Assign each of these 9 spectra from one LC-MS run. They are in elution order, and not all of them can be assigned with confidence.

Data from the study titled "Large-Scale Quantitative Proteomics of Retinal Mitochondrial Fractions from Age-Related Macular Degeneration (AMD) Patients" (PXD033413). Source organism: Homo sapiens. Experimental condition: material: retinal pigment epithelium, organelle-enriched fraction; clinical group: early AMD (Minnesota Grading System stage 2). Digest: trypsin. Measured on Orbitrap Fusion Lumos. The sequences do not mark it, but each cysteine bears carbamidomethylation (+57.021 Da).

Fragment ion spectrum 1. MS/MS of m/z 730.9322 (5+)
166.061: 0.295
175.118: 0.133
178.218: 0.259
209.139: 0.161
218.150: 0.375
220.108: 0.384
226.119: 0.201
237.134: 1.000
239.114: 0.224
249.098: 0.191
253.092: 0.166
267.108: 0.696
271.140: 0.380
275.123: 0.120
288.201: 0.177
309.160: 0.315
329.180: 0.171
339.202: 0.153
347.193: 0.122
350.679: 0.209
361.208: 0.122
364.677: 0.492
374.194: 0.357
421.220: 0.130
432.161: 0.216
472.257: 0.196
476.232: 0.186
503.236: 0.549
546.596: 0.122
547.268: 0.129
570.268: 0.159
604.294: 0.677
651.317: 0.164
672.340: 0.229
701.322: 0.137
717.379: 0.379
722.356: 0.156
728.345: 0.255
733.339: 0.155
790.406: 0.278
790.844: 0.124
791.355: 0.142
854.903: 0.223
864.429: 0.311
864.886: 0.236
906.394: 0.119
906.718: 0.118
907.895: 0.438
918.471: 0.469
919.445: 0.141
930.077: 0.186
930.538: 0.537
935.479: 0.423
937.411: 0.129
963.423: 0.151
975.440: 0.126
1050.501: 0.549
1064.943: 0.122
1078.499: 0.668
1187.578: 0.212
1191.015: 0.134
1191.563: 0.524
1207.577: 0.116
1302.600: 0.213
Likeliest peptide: VHHEPQLSDKVHN[+0.9840]DAQSFDYDHDAFLGAEEAK - 0.90
Modifications: deamidation on N13
Chemical formula: C159H228N44O56
Precursor mass error: -2.7 ppm
Intensity explained: 59%
Bond coverage: 22 of 31
From protein: Calumenin (CALU, O43852)
Protein positions: 28-59
Precursor neutral mass: 3649.625 Da
Peak labels:
166.061: 0.295 ?
175.118: 0.133 ?
178.218: 0.259 ?
209.139: 0.161 a2
218.150: 0.375 y2
220.108: 0.384 ?
226.119: 0.201 int(PQ)
237.134: 1.000 b2
239.114: 0.224 int(HE-CO)
249.098: 0.191 int(HE-H2O)
253.092: 0.166 int(HN[+0.9840])
267.108: 0.696 int(HE)
271.140: 0.380 ?
275.123: 0.120 int(HH)
288.201: 0.177 ?
309.160: 0.315 ?
329.180: 0.171 y3-H2O
339.202: 0.153 int(PQL)
347.193: 0.122 y3
350.679: 0.209 y7-NH3 2+
361.208: 0.122 ?
364.677: 0.492 b6 2+
374.194: 0.357 b3
421.220: 0.130 b7 2+
432.161: 0.216 ?
472.257: 0.196 ?
476.232: 0.186 y4
503.236: 0.549 b4
546.596: 0.122 b14 3+
547.268: 0.129 y5
570.268: 0.159 b15 3+
604.294: 0.677 y6
651.317: 0.164 ?
672.340: 0.229 ?
701.322: 0.137 ?
717.379: 0.379 y7
722.356: 0.156 ?
728.345: 0.255 b6
733.339: 0.155 y13 2+
790.406: 0.278 ?
790.844: 0.124 y14 2+
791.355: 0.142 ?
854.903: 0.223 b15 2+
864.429: 0.311 ?
864.886: 0.236 ?
906.394: 0.119 ?
906.718: 0.118 ?
907.895: 0.438 y16 2+
918.471: 0.469 ?
919.445: 0.141 ?
930.077: 0.186 ?
930.538: 0.537 ?
935.479: 0.423 y9
937.411: 0.129 y25 3+
963.423: 0.151 y17-NH3 2+
975.440: 0.126 ?
1050.501: 0.549 y10
1064.943: 0.122 y19 2+
1078.499: 0.668 ?
1187.578: 0.212 y11
1191.015: 0.134 y21 2+
1191.563: 0.524 ?
1207.577: 0.116 ?
1302.600: 0.213 y12

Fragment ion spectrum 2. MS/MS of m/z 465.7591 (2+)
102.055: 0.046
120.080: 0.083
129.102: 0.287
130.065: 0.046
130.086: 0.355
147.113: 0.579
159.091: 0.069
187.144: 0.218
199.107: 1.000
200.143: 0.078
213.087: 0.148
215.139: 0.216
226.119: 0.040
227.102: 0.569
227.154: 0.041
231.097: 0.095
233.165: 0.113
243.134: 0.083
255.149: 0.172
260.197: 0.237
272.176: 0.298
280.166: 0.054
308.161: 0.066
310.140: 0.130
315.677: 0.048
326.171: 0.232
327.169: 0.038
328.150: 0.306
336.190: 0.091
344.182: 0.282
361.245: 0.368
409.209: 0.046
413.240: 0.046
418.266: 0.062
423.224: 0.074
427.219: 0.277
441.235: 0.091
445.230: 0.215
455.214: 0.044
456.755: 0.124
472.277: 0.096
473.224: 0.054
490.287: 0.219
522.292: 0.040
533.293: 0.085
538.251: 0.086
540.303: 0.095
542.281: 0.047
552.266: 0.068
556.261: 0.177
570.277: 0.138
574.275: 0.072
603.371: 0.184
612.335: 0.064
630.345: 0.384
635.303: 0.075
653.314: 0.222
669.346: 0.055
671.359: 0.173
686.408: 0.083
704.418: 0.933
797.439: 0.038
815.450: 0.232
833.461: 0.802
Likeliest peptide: PETLETIK - 0.99
Modifications: none
Chemical formula: C41H71N9O15
Precursor mass error: -3.6 ppm
Intensity explained: 74%
Bond coverage: 7 of 7
From protein: Retinoid isomerohydrolase (RPE65, Q16518)
Protein positions: 157-164
Precursor neutral mass: 929.504 Da
Peak labels:
102.055: 0.046 immonium E
120.080: 0.083 ?
129.102: 0.287 y1-H2O
130.065: 0.046 ?
130.086: 0.355 y1-NH3
147.113: 0.579 y1
159.091: 0.069 ?
187.144: 0.218 int(TL-CO)
199.107: 1.000 a2
200.143: 0.078 ?
213.087: 0.148 int(ET-H2O)
215.139: 0.216 int(TL)
226.119: 0.040 ?
227.102: 0.569 b2
227.154: 0.041 ?
231.097: 0.095 int(ET)
233.165: 0.113 ?
243.134: 0.083 int(LE)
255.149: 0.172 ?
260.197: 0.237 y2
272.176: 0.298 ?
280.166: 0.054 ?
308.161: 0.066 ?
310.140: 0.130 b3-H2O
315.677: 0.048 ?
326.171: 0.232 int(ETL-H2O)
327.169: 0.038 ?
328.150: 0.306 b3
336.190: 0.091 ?
344.182: 0.282 int(ETL)
361.245: 0.368 y3
409.209: 0.046 ?
413.240: 0.046 a4
418.266: 0.062 ?
423.224: 0.074 b4-H2O
427.219: 0.277 ?
441.235: 0.091 b4
445.230: 0.215 int(TLET)
455.214: 0.044 ?
456.755: 0.124 precursor-H2O 2+
472.277: 0.096 y4-H2O
473.224: 0.054 int(ETLE)
490.287: 0.219 y4
522.292: 0.040 ?
533.293: 0.085 ?
538.251: 0.086 ?
540.303: 0.095 ?
542.281: 0.047 a5
552.266: 0.068 b5-H2O
556.261: 0.177 ?
570.277: 0.138 b5
574.275: 0.072 ?
603.371: 0.184 y5
612.335: 0.064 ?
630.345: 0.384 ?
635.303: 0.075 ?
653.314: 0.222 b6-H2O
669.346: 0.055 ?
671.359: 0.173 ?
686.408: 0.083 y6-H2O
704.418: 0.933 y6
797.439: 0.038 ?
815.450: 0.232 y7-H2O
833.461: 0.802 y7

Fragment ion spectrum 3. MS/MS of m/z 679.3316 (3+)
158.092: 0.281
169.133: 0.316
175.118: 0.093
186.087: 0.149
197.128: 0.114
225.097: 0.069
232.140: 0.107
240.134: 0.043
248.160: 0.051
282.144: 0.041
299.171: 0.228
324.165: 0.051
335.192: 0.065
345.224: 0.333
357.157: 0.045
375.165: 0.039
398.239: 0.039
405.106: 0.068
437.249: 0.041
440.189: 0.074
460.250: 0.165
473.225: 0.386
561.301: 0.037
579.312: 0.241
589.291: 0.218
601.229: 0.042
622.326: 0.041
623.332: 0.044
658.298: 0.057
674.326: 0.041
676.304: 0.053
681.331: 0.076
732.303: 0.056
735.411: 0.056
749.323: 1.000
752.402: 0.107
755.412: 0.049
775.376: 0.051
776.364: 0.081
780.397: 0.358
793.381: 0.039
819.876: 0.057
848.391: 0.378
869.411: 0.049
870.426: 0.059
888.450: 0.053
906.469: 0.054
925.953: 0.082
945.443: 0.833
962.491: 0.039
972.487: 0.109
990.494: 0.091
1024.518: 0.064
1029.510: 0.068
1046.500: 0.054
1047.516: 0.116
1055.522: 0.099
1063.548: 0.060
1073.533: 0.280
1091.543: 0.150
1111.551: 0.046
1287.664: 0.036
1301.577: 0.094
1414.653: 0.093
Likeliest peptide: NALVSHLD[-18.0106]GTTPVCEDIGR - 0.65; alternatively NALVSHLDGT[-18.0106]TPVCEDIGR - 0.25
From protein: Cytochrome b-c1 complex subunit 1, mitochondrial (UQCRC1, P31930)
Protein positions: 397-415
Precursor neutral mass: 2034.973 Da
Peak labels, assuming the first:
158.092: 0.281 a2
169.133: 0.316 int(PV-CO)
175.118: 0.093 y1
186.087: 0.149 b2
197.128: 0.114 int(PV)
225.097: 0.069 int(SH)
232.140: 0.107 y2
240.134: 0.043 ?
248.160: 0.051 ?
282.144: 0.041 b3-NH3
299.171: 0.228 b3
324.165: 0.051 int(VSH)
335.192: 0.065 ?
345.224: 0.333 y3
357.157: 0.045 int(PVC)
375.165: 0.039 y6 2+
398.239: 0.039 b4
405.106: 0.068 int(CED)
437.249: 0.041 int(LVSH)
440.189: 0.074 ?
460.250: 0.165 y4
473.225: 0.386 y8 2+
561.301: 0.037 ?
579.312: 0.241 ?
589.291: 0.218 y5
601.229: 0.042 int(PVCED)
622.326: 0.041 b6
623.332: 0.044 ?
658.298: 0.057 ?
674.326: 0.041 ?
676.304: 0.053 ?
681.331: 0.076 ?
732.303: 0.056 y6-NH3
735.411: 0.056 b7
749.323: 1.000 y6
752.402: 0.107 ?
755.412: 0.049 ?
775.376: 0.051 ?
776.364: 0.081 y14 2+
780.397: 0.358 ?
793.381: 0.039 ?
819.876: 0.057 y15 2+
848.391: 0.378 y7
869.411: 0.049 y16 2+
870.426: 0.059 ?
888.450: 0.053 ?
906.469: 0.054 ?
925.953: 0.082 y17 2+
945.443: 0.833 y8
962.491: 0.039 ?
972.487: 0.109 b10-H2O
990.494: 0.091 b10
1024.518: 0.064 ?
1029.510: 0.068 ?
1046.500: 0.054 y9
1047.516: 0.116 ?
1055.522: 0.099 ?
1063.548: 0.060 a11
1073.533: 0.280 b11-H2O
1091.543: 0.150 b11
1111.551: 0.046 ?
1287.664: 0.036 b13
1301.577: 0.094 y12
1414.653: 0.093 y13

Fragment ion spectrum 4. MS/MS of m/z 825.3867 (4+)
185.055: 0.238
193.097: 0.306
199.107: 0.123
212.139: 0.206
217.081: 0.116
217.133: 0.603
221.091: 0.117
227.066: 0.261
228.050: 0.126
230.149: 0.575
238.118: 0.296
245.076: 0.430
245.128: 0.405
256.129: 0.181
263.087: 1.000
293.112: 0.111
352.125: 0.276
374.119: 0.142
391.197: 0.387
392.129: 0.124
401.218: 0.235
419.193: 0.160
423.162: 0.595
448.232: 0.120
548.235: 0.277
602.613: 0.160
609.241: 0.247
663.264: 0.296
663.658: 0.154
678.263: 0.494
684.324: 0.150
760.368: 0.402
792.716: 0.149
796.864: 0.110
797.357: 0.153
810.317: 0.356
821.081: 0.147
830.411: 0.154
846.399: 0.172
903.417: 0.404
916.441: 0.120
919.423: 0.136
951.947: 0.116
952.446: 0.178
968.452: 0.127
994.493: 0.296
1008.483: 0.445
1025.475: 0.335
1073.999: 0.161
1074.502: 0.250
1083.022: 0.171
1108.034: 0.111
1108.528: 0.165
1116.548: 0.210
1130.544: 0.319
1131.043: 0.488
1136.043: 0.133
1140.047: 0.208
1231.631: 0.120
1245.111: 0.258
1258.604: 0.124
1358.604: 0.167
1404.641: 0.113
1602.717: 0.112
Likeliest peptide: TKPFPWGD[-18.0106]GNHTLFHNPHVNPLPTGYEDE - 0.25; alternatively TKPFPWGDGNHT[-18.0106]LFHNPHVNPLPTGYEDE - 0.05
Precursor neutral mass: 3297.518 Da
Peak labels, assuming the first:
185.055: 0.238 ?
193.097: 0.306 ?
199.107: 0.123 ?
212.139: 0.206 b2-H2O
217.081: 0.116 ?
217.133: 0.603 ?
221.091: 0.117 ?
227.066: 0.261 ?
228.050: 0.126 ?
230.149: 0.575 b2
238.118: 0.296 int(PTG-H2O)
245.076: 0.430 y2-H2O
245.128: 0.405 ?
256.129: 0.181 int(PTG)
263.087: 1.000 y2
293.112: 0.111 ?
352.125: 0.276 ?
374.119: 0.142 y3-H2O
391.197: 0.387 ?
392.129: 0.124 y3
401.218: 0.235 ?
419.193: 0.160 int(PTGY)
423.162: 0.595 ?
448.232: 0.120 int(NPHV)
548.235: 0.277 int(PTGYE)
602.613: 0.160 ?
609.241: 0.247 int(PWGD[-18.0106]GN)
663.264: 0.296 int(PTGYED)
663.658: 0.154 ?
678.263: 0.494 ?
684.324: 0.150 ?
760.368: 0.402 b20 3+
792.716: 0.149 b21 3+
796.864: 0.110 ?
797.357: 0.153 ?
810.317: 0.356 y7
821.081: 0.147 ?
830.411: 0.154 b22 3+
846.399: 0.172 ?
903.417: 0.404 ?
916.441: 0.120 b16 2+
919.423: 0.136 ?
951.947: 0.116 ?
952.446: 0.178 ?
968.452: 0.127 b9
994.493: 0.296 ?
1008.483: 0.445 ?
1025.475: 0.335 ?
1073.999: 0.161 ?
1074.502: 0.250 b19-NH3 2+
1083.022: 0.171 b19 2+
1108.034: 0.111 ?
1108.528: 0.165 ?
1116.548: 0.210 ?
1130.544: 0.319 ?
1131.043: 0.488 b20-H2O 2+
1136.043: 0.133 ?
1140.047: 0.208 b20 2+
1231.631: 0.120 ?
1245.111: 0.258 b22 2+
1258.604: 0.124 ?
1358.604: 0.167 ?
1404.641: 0.113 ?
1602.717: 0.112 ?

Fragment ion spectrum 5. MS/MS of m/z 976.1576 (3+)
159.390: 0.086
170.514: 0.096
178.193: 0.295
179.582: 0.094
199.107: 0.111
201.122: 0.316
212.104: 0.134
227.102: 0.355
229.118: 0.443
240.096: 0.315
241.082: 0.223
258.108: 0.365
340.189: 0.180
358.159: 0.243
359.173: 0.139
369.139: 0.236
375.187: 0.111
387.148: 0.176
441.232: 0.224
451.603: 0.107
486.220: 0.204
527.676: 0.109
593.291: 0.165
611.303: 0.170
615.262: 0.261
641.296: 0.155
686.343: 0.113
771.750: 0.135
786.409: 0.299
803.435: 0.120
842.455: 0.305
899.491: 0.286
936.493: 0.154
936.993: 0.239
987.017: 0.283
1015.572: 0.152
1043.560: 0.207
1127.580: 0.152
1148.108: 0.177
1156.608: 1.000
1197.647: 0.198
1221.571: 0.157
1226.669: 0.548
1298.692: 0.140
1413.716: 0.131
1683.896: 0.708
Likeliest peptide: VEEQEPELTSTPNFVVEVIKND[-18.0106]DGKK - 0.20; alternatively VEEQEPELTSTPNFVVEVIKNDD[-18.0106]GKK - 0.20
Precursor neutral mass: 2925.451 Da
Peak labels, assuming the first:
159.390: 0.086 ?
170.514: 0.096 ?
178.193: 0.295 ?
179.582: 0.094 ?
199.107: 0.111 int(TP)
201.122: 0.316 a2
212.104: 0.134 int(PN)
227.102: 0.355 int(EP)
229.118: 0.443 b2
240.096: 0.315 int(EQ-H2O)
241.082: 0.223 ?
258.108: 0.365 int(EQ)
340.189: 0.180 int(PEL)
358.159: 0.243 b3
359.173: 0.139 int(PNF)
369.139: 0.236 int(EEQ-H2O)
375.187: 0.111 ?
387.148: 0.176 int(EEQ)
441.232: 0.224 int(PELT)
451.603: 0.107 ?
486.220: 0.204 b4
527.676: 0.109 ?
593.291: 0.165 ?
611.303: 0.170 ?
615.262: 0.261 b5
641.296: 0.155 ?
686.343: 0.113 ?
771.750: 0.135 ?
786.409: 0.299 y7
803.435: 0.120 ?
842.455: 0.305 y15 2+
899.491: 0.286 y8
936.493: 0.154 y17 2+
936.993: 0.239 y17 2+ isotope
987.017: 0.283 y18 2+
1015.572: 0.152 ?
1043.560: 0.207 y19 2+
1127.580: 0.152 ?
1148.108: 0.177 ?
1156.608: 1.000 y21 2+
1197.647: 0.198 ?
1221.571: 0.157 ?
1226.669: 0.548 y11
1298.692: 0.140 ?
1413.716: 0.131 ?
1683.896: 0.708 y15

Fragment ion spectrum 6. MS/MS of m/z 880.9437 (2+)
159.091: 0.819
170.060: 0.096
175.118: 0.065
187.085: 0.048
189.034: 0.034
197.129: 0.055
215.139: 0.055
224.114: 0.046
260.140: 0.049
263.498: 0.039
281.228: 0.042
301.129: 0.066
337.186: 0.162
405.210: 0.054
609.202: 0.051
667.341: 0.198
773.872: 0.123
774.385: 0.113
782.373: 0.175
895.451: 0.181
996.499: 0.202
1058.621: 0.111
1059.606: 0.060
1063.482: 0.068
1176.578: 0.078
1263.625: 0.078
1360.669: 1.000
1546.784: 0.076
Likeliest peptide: ITWPN[-17.0265]GLTLDYVTER - 0.70
Precursor neutral mass: 1759.873 Da
Peak labels:
159.091: 0.819 immonium W
170.060: 0.096 ?
175.118: 0.065 y1
187.085: 0.048 ?
189.034: 0.034 ?
197.129: 0.055 b2-H2O
215.139: 0.055 b2
224.114: 0.046 ?
260.140: 0.049 ?
263.498: 0.039 ?
281.228: 0.042 ?
301.129: 0.066 ?
337.186: 0.162 ?
405.210: 0.054 y3
609.202: 0.051 ?
667.341: 0.198 y5
773.872: 0.123 y13 2+
774.385: 0.113 ?
782.373: 0.175 y6
895.451: 0.181 y7
996.499: 0.202 y8
1058.621: 0.111 ?
1059.606: 0.060 ?
1063.482: 0.068 ?
1176.578: 0.078 ?
1263.625: 0.078 y11
1360.669: 1.000 y12
1546.784: 0.076 ?

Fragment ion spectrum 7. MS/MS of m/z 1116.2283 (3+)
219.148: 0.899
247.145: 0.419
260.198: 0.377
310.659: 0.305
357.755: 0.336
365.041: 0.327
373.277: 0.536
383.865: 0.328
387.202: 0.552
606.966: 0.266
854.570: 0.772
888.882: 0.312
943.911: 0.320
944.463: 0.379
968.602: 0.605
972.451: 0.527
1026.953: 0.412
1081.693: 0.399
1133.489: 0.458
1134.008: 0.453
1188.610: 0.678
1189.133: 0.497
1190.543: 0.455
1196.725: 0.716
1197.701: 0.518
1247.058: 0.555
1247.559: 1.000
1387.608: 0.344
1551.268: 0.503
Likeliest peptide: FVSAIEGMHPNQED[-18.0106]HETFVDINPLTGIILK - 0.25; alternatively FVSAIEGMHPNQEDHET[-18.0106]FVDINPLTGIILK - 0.10
Precursor neutral mass: 3345.663 Da
Peak labels, assuming the first:
219.148: 0.899 a2
247.145: 0.419 b2
260.198: 0.377 y2
310.659: 0.305 ?
357.755: 0.336 ?
365.041: 0.327 ?
373.277: 0.536 y3
383.865: 0.328 ?
387.202: 0.552 b4-H2O
606.966: 0.266 ?
854.570: 0.772 y8
888.882: 0.312 ?
943.911: 0.320 b17-H2O 2+
944.463: 0.379 a9
968.602: 0.605 y9
972.451: 0.527 b9
1026.953: 0.412 ?
1081.693: 0.399 y10
1133.489: 0.458 b20 2+
1134.008: 0.453 ?
1188.610: 0.678 ?
1189.133: 0.497 ?
1190.543: 0.455 ?
1196.725: 0.716 y11
1197.701: 0.518 ?
1247.058: 0.555 b22 2+
1247.559: 1.000 b22 2+ isotope
1387.608: 0.344 ?
1551.268: 0.503 ?

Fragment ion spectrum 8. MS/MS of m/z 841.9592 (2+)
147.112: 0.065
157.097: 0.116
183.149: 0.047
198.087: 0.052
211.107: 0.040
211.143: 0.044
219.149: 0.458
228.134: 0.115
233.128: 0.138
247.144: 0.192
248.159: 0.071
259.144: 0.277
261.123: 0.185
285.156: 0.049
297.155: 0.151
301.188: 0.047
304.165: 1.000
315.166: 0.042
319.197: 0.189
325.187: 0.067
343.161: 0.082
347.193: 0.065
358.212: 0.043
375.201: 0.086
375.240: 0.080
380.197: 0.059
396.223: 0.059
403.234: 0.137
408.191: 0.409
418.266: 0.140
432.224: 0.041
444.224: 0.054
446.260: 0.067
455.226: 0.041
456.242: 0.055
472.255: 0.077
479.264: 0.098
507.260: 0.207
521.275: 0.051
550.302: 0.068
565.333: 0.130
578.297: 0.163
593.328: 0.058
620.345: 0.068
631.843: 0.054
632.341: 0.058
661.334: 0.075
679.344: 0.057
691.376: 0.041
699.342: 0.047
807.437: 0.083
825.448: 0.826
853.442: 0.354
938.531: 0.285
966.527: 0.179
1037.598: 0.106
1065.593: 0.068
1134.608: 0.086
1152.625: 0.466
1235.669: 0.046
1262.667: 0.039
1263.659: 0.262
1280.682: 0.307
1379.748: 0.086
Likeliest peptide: GVFVQS[+27.9949]VLPYFVATK - 0.90
Modifications: formylation on S6
Chemical formula: C82H123N17O21
Precursor mass error: -2.4 ppm
Intensity explained: 75%
Bond coverage: 12 of 14
From protein: Very-long-chain 3-oxoacyl-CoA reductase (HSD17B12, Q53GQ0)
Protein positions: 224-238
Precursor neutral mass: 1681.904 Da
Peak labels:
147.112: 0.065 y1
157.097: 0.116 b2
183.149: 0.047 int(LP-CO)
198.087: 0.052 ?
211.107: 0.040 ?
211.143: 0.044 int(LP)
219.149: 0.458 int(VF-CO)
228.134: 0.115 int(VQ)
233.128: 0.138 int(PY-CO)
247.144: 0.192 int(VF)
248.159: 0.071 y2
259.144: 0.277 ?
261.123: 0.185 int(PY)
285.156: 0.049 ?
297.155: 0.151 ?
301.188: 0.047 y3-H2O
304.165: 1.000 b3
315.166: 0.042 ?
319.197: 0.189 y3
325.187: 0.067 ?
343.161: 0.082 int(VQS[+27.9949])
347.193: 0.065 ?
358.212: 0.043 ?
375.201: 0.086 int(FVQ)
375.240: 0.080 a4
380.197: 0.059 ?
396.223: 0.059 ?
403.234: 0.137 b4
408.191: 0.409 int(PYF)
418.266: 0.140 y4
432.224: 0.041 ?
444.224: 0.054 ?
446.260: 0.067 ?
455.226: 0.041 ?
456.242: 0.055 int(QS[+27.9949]VL)
472.255: 0.077 ?
479.264: 0.098 ?
507.260: 0.207 int(PYFV)
521.275: 0.051 int(LPYF)
550.302: 0.068 ?
565.333: 0.130 y5
578.297: 0.163 int(PYFVA)
593.328: 0.058 ?
620.345: 0.068 ?
631.843: 0.054 y11-H2O 2+
632.341: 0.058 y11-H2O 2+ isotope
661.334: 0.075 ?
679.344: 0.057 int(PYFVAT)
691.376: 0.041 ?
699.342: 0.047 ?
807.437: 0.083 y7-H2O
825.448: 0.826 y7
853.442: 0.354 ?
938.531: 0.285 y8
966.527: 0.179 ?
1037.598: 0.106 y9
1065.593: 0.068 ?
1134.608: 0.086 y10-H2O
1152.625: 0.466 y10
1235.669: 0.046 ?
1262.667: 0.039 y11-H2O
1263.659: 0.262 y11-NH3
1280.682: 0.307 y11
1379.748: 0.086 y12

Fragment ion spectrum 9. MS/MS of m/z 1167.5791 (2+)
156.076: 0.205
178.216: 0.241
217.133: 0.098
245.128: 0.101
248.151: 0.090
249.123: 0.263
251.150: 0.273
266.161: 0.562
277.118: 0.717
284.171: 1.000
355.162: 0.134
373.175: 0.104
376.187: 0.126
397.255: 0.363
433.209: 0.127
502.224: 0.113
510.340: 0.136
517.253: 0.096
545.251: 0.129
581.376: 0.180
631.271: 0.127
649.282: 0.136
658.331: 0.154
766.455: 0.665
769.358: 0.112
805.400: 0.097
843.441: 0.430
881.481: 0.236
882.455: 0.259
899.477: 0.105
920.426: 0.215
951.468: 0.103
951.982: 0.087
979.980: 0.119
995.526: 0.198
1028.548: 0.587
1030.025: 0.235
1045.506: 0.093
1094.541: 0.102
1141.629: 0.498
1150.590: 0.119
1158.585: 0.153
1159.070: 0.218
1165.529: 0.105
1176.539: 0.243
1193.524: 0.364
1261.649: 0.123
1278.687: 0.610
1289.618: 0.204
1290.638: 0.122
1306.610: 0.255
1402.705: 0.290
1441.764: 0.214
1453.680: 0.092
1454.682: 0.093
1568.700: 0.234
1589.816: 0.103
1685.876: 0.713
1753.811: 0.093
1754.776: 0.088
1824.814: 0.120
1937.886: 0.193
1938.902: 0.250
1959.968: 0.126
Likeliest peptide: FEVGSEPFYHLFDGQALLHK - 0.99
Modifications: none
Chemical formula: C111H156N26O30
Precursor mass error: -1.9 ppm
Intensity explained: 74%
Bond coverage: 14 of 19
From protein: Retinoid isomerohydrolase (RPE65, Q16518)
Protein positions: 50-69
Precursor neutral mass: 2333.144 Da
Peak labels:
156.076: 0.205 ?
178.216: 0.241 ?
217.133: 0.098 int(PF-CO)
245.128: 0.101 int(PF)
248.151: 0.090 ?
249.123: 0.263 a2
251.150: 0.273 int(HL)
266.161: 0.562 y2-H2O
277.118: 0.717 b2
284.171: 1.000 y2
355.162: 0.134 ?
373.175: 0.104 ?
376.187: 0.126 b3
397.255: 0.363 y3
433.209: 0.127 b4
502.224: 0.113 b5-H2O
510.340: 0.136 y4
517.253: 0.096 ?
545.251: 0.129 int(PFYH)
581.376: 0.180 y5
631.271: 0.127 b6-H2O
649.282: 0.136 b6
658.331: 0.154 int(PFYHL)
766.455: 0.665 y7
769.358: 0.112 ?
805.400: 0.097 int(PFYHLF)
843.441: 0.430 y14 2+
881.481: 0.236 y8
882.455: 0.259 ?
899.477: 0.105 ?
920.426: 0.215 ?
951.468: 0.103 y16 2+
951.982: 0.087 ?
979.980: 0.119 y17 2+
995.526: 0.198 ?
1028.548: 0.587 y9
1030.025: 0.235 ?
1045.506: 0.093 ?
1094.541: 0.102 ?
1141.629: 0.498 y10
1150.590: 0.119 ?
1158.585: 0.153 precursor-H2O 2+
1159.070: 0.218 precursor-NH3 2+
1165.529: 0.105 a10
1176.539: 0.243 ?
1193.524: 0.364 b10
1261.649: 0.123 ?
1278.687: 0.610 y11
1289.618: 0.204 ?
1290.638: 0.122 ?
1306.610: 0.255 b11
1402.705: 0.290 ?
1441.764: 0.214 y12
1453.680: 0.092 b12
1454.682: 0.093 b12 isotope
1568.700: 0.234 b13
1589.816: 0.103 ?
1685.876: 0.713 y14
1753.811: 0.093 ?
1754.776: 0.088 ?
1824.814: 0.120 b16
1937.886: 0.193 b17
1938.902: 0.250 b17 isotope
1959.968: 0.126 ?